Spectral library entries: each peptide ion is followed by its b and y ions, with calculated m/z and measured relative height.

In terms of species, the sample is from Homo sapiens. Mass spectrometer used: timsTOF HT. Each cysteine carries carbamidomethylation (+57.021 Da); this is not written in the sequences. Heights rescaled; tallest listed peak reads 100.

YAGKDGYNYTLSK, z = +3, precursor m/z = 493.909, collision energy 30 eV
  347.229 : 57 y3+
  448.277 : 100 y4+
  592.273 : 37 b6+
  594.798 : 65 y10++
  658.828 : 35 y12++
  725.383 : 17 y6+
  869.379 : 15 b8+
  945.468 : 39 y8+
  1060.495 : 15 y9+

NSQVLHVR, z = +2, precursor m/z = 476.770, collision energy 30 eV
  274.187 : 46 y2+
  330.141 : 47 b3+
  411.246 : 63 y3+
  524.330 : 52 y4+
  623.399 : 100 y5+
  751.457 : 88 y6+
  838.489 : 30 y7+

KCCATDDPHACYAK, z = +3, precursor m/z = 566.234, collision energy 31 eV
  375.174 : 95 y6++
  381.213 : 62 y3+
  423.700 : 51 y7++
  520.201 : 68 b4+
  541.244 : 100 y4+
  543.211 : 81 b9++
  612.281 : 53 y5+
  736.275 : 71 b6+
  749.340 : 91 y6+
  775.795 : 74 b13++
  846.393 : 34 y7+
  851.302 : 45 b7+

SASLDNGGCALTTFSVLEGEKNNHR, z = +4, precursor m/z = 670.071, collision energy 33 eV
  492.236 : 56 y8++
  540.264 : 56 y4+
  588.262 : 40 b6+
  598.313 : 100 y10++
  641.829 : 57 y11++
  702.305 : 81 b8+
  715.363 : 34 y12++
  765.887 : 98 y13++
  816.410 : 19 y14++
  854.423 : 47 y7+
  862.336 : 34 b9+
  872.952 : 90 y15++
  908.471 : 61 y16++
  983.465 : 24 y8+
  1045.508 : 61 y19++

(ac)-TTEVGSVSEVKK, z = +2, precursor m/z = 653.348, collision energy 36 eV
  275.208 : 27 y2+
  374.156 : 9 b3+
  374.276 : 22 y3+
  473.224 : 40 b4+
  530.246 : 35 b5+
  590.351 : 21 y5+
  617.278 : 18 b6+
  689.419 : 17 y6+
  716.346 : 13 b7+
  776.451 : 49 y7+
  833.473 : 100 y8+
  932.541 : 39 y9+
  1061.584 : 9 y10+
  1162.631 : 15 y11+

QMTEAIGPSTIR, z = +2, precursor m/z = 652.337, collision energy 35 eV
  260.106 : 20 b2+
  561.234 : 15 b5+
  573.336 : 15 y5+
  630.357 : 41 y6+
  743.441 : 16 y7+
  814.478 : 25 y8+
  943.521 : 12 y9+
  1044.568 : 100 y10+
  1129.556 : 11 b11+

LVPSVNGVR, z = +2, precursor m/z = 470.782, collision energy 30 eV
  213.160 : 40 b2+
  274.187 : 36 y2+
  331.209 : 29 y3+
  445.252 : 51 y4+
  544.320 : 66 y5+
  631.352 : 74 y6+
  728.405 : 100 y7+

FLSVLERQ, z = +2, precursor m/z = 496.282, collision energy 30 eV
  432.220 : 71 y3+
  545.304 : 49 y4+
  644.373 : 31 y5+
  731.405 : 100 y6+
  844.489 : 33 y7+